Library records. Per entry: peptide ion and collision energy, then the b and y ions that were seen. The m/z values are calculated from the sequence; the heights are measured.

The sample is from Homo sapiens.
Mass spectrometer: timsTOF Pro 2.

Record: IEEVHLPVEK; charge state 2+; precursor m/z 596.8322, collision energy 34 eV
m/z=243.134 | I=27 | id=b2 / m/z=276.155 | I=32 | id=y2 / m/z=372.177 | I=67 | id=b3 / m/z=375.224 | I=34 | id=y3 / m/z=471.245 | I=58 | id=b4
m/z=472.277 | I=100 | id=y4 / m/z=585.361 | I=49 | id=y5 / m/z=608.304 | I=45 | id=b5 / m/z=721.388 | I=27 | id=b6 / m/z=722.420 | I=38 | id=y6
m/z=821.488 | I=44 | id=y7 / m/z=917.509 | I=8 | id=b8 / m/z=950.531 | I=27 | id=y8 / m/z=1046.552 | I=7 | id=b9 / m/z=1079.573 | I=8 | id=y9

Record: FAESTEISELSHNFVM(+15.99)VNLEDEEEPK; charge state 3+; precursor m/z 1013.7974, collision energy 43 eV
m/z=219.113 | I=51 | id=b2 / m/z=348.155 | I=36 | id=b3 / m/z=373.208 | I=57 | id=y3 / m/z=502.251 | I=43 | id=y4 / m/z=536.235 | I=36 | id=b5
m/z=665.278 | I=38 | id=b6 / m/z=674.800 | I=54 | id=y11²⁺ / m/z=746.320 | I=43 | id=y6 / m/z=778.362 | I=17 | id=b7 / m/z=796.865 | I=100 | id=b14²⁺
m/z=797.869 | I=63 | id=y13²⁺ / m/z=923.420 | I=46 | id=y15²⁺ / m/z=988.447 | I=63 | id=y8 / m/z=1026.473 | I=33 | id=b18²⁺ / m/z=1102.490 | I=33 | id=y9

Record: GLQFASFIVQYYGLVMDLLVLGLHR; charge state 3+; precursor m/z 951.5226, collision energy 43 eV
m/z=299.171 | I=49 | id=b3 / m/z=312.178 | I=27 | id=y2 / m/z=425.262 | I=11 | id=y3 / m/z=446.240 | I=38 | id=b4 / m/z=482.283 | I=72 | id=y4
m/z=517.277 | I=100 | id=b5 / m/z=595.367 | I=58 | id=y5 / m/z=604.309 | I=57 | id=b6 / m/z=694.436 | I=23 | id=y6 / m/z=751.377 | I=26 | id=b7
m/z=807.520 | I=11 | id=y7 / m/z=864.461 | I=26 | id=b8 / m/z=881.490 | I=54 | id=y15²⁺ / m/z=945.519 | I=58 | id=y16²⁺ / m/z=963.530 | I=26 | id=b9
m/z=995.053 | I=47 | id=y17²⁺ / m/z=1035.631 | I=13 | id=y9 / m/z=1051.595 | I=22 | id=y18²⁺ / m/z=1125.129 | I=22 | id=y19²⁺ / m/z=1166.671 | I=26 | id=y10
m/z=1168.645 | I=27 | id=y20²⁺ / m/z=1265.740 | I=24 | id=y11 / m/z=1277.698 | I=24 | id=y22²⁺

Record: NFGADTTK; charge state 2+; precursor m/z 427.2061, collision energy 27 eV
m/z=248.160 | I=23 | id=y2 / m/z=319.140 | I=14 | id=b3 / m/z=349.208 | I=26 | id=y3 / m/z=464.235 | I=32 | id=y4 / m/z=535.272 | I=36 | id=y5
m/z=592.294 | I=100 | id=y6 / m/z=739.362 | I=11 | id=y7

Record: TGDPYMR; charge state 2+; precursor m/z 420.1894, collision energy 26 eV
m/z=274.103 | I=10 | id=b3 / m/z=306.159 | I=7 | id=y2 / m/z=469.223 | I=40 | id=y3 / m/z=534.219 | I=6 | id=b5 / m/z=566.276 | I=100 | id=y4
m/z=665.260 | I=8 | id=b6 / m/z=681.302 | I=20 | id=y5 / m/z=738.324 | I=21 | id=y6

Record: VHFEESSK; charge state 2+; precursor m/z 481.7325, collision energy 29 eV
m/z=234.145 | I=3 | id=y2 / m/z=237.135 | I=21 | id=b2 / m/z=321.177 | I=22 | id=y3 / m/z=384.203 | I=19 | id=b3 / m/z=450.219 | I=26 | id=y4
m/z=513.246 | I=10 | id=b4 / m/z=579.262 | I=35 | id=y5 / m/z=642.288 | I=12 | id=b5 / m/z=726.330 | I=100 | id=y6 / m/z=729.320 | I=4 | id=b6
m/z=816.352 | I=2 | id=b7 / m/z=863.389 | I=10 | id=y7

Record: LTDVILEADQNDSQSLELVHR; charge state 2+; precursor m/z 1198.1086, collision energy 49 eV
m/z=312.178 | I=14 | id=y2 / m/z=330.166 | I=72 | id=b3 / m/z=411.246 | I=52 | id=y3 / m/z=429.234 | I=62 | id=b4 / m/z=524.330 | I=32 | id=y4
m/z=542.318 | I=81 | id=b5 / m/z=653.373 | I=100 | id=y5 / m/z=655.403 | I=76 | id=b6 / m/z=784.445 | I=29 | id=b7 / m/z=853.489 | I=28 | id=y7
m/z=855.482 | I=47 | id=b8 / m/z=970.509 | I=27 | id=b9 / m/z=1068.580 | I=15 | id=y9 / m/z=1183.607 | I=13 | id=y10 / m/z=1327.638 | I=13 | id=b12

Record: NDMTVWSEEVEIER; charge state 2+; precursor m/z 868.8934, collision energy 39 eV
m/z=230.077 | I=26 | id=b2 / m/z=304.162 | I=36 | id=y2 / m/z=361.118 | I=65 | id=b3 / m/z=417.246 | I=9 | id=y3 / m/z=462.165 | I=100 | id=b4
m/z=546.288 | I=33 | id=y4 / m/z=561.234 | I=62 | id=b5 / m/z=645.357 | I=7 | id=y5 / m/z=747.313 | I=21 | id=b6 / m/z=774.399 | I=33 | id=y6
m/z=834.345 | I=30 | id=b7 / m/z=903.442 | I=26 | id=y7 / m/z=990.474 | I=28 | id=y8 / m/z=1092.430 | I=7 | id=b9 / m/z=1176.553 | I=27 | id=y9
m/z=1191.499 | I=29 | id=b10 / m/z=1376.669 | I=14 | id=y11

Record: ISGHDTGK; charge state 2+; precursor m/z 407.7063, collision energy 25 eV
m/z=305.182 | I=43 | id=y3 / m/z=395.204 | I=47 | id=b4 / m/z=420.209 | I=37 | id=y4 / m/z=510.231 | I=25 | id=b5 / m/z=557.268 | I=23 | id=y5
m/z=614.289 | I=66 | id=y6 / m/z=668.300 | I=29 | id=b7 / m/z=701.321 | I=100 | id=y7

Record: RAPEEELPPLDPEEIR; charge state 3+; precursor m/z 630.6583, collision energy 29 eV
m/z=228.146 | I=9 | id=b2 / m/z=288.203 | I=8 | id=y2 / m/z=322.174 | I=25 | id=y5²⁺ / m/z=356.667 | I=17 | id=b6²⁺ / m/z=379.688 | I=6 | id=y6²⁺
m/z=413.209 | I=19 | id=b7²⁺ / m/z=454.241 | I=13 | id=b4 / m/z=461.735 | I=13 | id=b8²⁺ / m/z=484.756 | I=12 | id=y8²⁺ / m/z=510.261 | I=12 | id=b9²⁺
m/z=533.282 | I=100 | id=y9²⁺ / m/z=546.288 | I=12 | id=y4 / m/z=583.283 | I=11 | id=b5 / m/z=589.824 | I=6 | id=y10²⁺ / m/z=624.317 | I=22 | id=b11²⁺
m/z=643.341 | I=27 | id=y5 / m/z=712.326 | I=27 | id=b6 / m/z=758.368 | I=17 | id=y6 / m/z=825.410 | I=23 | id=b7 / m/z=871.452 | I=7 | id=y7
m/z=968.505 | I=10 | id=y8 / m/z=1065.557 | I=6 | id=y9

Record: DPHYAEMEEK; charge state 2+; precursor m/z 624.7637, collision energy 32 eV
m/z=276.155 | I=42 | id=y2 / m/z=350.146 | I=72 | id=b3 / m/z=405.198 | I=34 | id=y3 / m/z=536.238 | I=17 | id=y4 / m/z=665.281 | I=55 | id=y5
m/z=713.289 | I=35 | id=b6 / m/z=736.318 | I=100 | id=y6 / m/z=899.382 | I=75 | id=y7 / m/z=1036.440 | I=17 | id=y8

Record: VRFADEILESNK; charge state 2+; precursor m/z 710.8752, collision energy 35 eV
m/z=261.156 | I=69 | id=y2 / m/z=477.230 | I=24 | id=y4 / m/z=589.309 | I=64 | id=b5 / m/z=590.314 | I=49 | id=y5 / m/z=703.398 | I=48 | id=y6
m/z=718.352 | I=82 | id=b6 / m/z=831.436 | I=96 | id=b7 / m/z=832.441 | I=100 | id=y7 / m/z=944.520 | I=45 | id=b8 / m/z=1160.595 | I=29 | id=b10

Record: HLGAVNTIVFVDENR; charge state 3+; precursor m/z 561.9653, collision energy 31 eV
m/z=251.150 | I=26 | id=b2 / m/z=289.162 | I=36 | id=y2 / m/z=296.664 | I=32 | id=b6²⁺ / m/z=308.172 | I=14 | id=b3 / m/z=347.188 | I=36 | id=b7²⁺
m/z=379.209 | I=34 | id=b4 / m/z=390.188 | I=33 | id=y6²⁺ / m/z=403.730 | I=25 | id=b8²⁺ / m/z=418.204 | I=66 | id=y3 / m/z=439.722 | I=34 | id=y7²⁺
m/z=478.277 | I=66 | id=b5 / m/z=533.231 | I=71 | id=y4 / m/z=592.320 | I=47 | id=b6 / m/z=632.300 | I=61 | id=y5 / m/z=693.368 | I=100 | id=b7
m/z=717.373 | I=23 | id=y13²⁺ / m/z=779.368 | I=59 | id=y6 / m/z=806.452 | I=33 | id=b8 / m/z=878.437 | I=57 | id=y7 / m/z=905.520 | I=13 | id=b9
m/z=991.521 | I=19 | id=y8

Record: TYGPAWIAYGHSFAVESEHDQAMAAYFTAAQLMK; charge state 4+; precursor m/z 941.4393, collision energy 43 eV
m/z=265.118 | I=100 | id=b2 / m/z=322.140 | I=63 | id=b3 / m/z=391.237 | I=39 | id=y3 / m/z=455.247 | I=47 | id=y8²⁺ / m/z=490.230 | I=39 | id=b5
m/z=519.296 | I=34 | id=y4 / m/z=536.778 | I=27 | id=y9²⁺ / m/z=572.297 | I=21 | id=y10²⁺ / m/z=590.333 | I=30 | id=y5 / m/z=607.816 | I=23 | id=y11²⁺
m/z=609.291 | I=66 | id=b11²⁺ / m/z=661.370 | I=37 | id=y6 / m/z=676.309 | I=33 | id=b6 / m/z=762.418 | I=51 | id=y7 / m/z=789.393 | I=9 | id=b7
m/z=860.430 | I=9 | id=b8 / m/z=909.486 | I=28 | id=y8 / m/z=1052.482 | I=35 | id=b19²⁺ / m/z=1071.485 | I=20 | id=y19²⁺ / m/z=1072.550 | I=18 | id=y9
m/z=1143.587 | I=9 | id=y10 / m/z=1214.624 | I=9 | id=y11 / m/z=1230.072 | I=26 | id=y22²⁺ / m/z=1342.118 | I=15 | id=y24²⁺ / m/z=1416.701 | I=21 | id=y13